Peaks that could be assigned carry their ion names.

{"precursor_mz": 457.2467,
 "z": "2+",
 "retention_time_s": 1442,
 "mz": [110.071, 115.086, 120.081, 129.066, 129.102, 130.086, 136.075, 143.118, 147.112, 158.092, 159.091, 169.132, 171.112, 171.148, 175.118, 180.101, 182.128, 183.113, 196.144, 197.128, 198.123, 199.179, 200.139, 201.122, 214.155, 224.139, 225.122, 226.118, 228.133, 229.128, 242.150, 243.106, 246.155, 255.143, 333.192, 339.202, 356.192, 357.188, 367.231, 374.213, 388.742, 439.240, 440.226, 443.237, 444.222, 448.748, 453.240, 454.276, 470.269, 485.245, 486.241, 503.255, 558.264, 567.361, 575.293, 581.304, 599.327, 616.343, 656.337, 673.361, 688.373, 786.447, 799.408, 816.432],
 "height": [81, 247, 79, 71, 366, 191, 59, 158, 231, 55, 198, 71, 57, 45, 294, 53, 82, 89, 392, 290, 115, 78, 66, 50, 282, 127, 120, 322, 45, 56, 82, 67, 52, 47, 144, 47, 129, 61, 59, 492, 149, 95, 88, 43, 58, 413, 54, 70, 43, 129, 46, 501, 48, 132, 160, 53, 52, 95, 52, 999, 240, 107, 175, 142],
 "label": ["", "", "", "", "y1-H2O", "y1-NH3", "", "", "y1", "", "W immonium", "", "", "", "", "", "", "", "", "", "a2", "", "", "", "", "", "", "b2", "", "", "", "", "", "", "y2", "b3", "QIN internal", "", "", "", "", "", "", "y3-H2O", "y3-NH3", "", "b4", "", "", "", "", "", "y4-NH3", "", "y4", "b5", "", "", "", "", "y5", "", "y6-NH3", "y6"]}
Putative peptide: PQINQWK
Estimated probability: 0.99
Not ruled out: n/a
Mods: none
Calculated mass: 912.4818 Da
Precursor error: -3.2 ppm
Protein: RNA-binding protein 28 (RBM28, Q9NW13)
Position in protein: 699-705
Species: Homo sapiens
Observed mass: 912.479 Da

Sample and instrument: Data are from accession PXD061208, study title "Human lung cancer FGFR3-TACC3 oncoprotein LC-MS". Material from Homo sapiens was analysed. Recorded for this sample: strain: A549; material: cell lysate immunoprecipitate; genotype: FGFR3 overexpression; extract: anti-FLAG immunoprecipitation. The proteins underwent trypsin digestion. Run on Orbitrap Exploris 480, fragmented with HCD.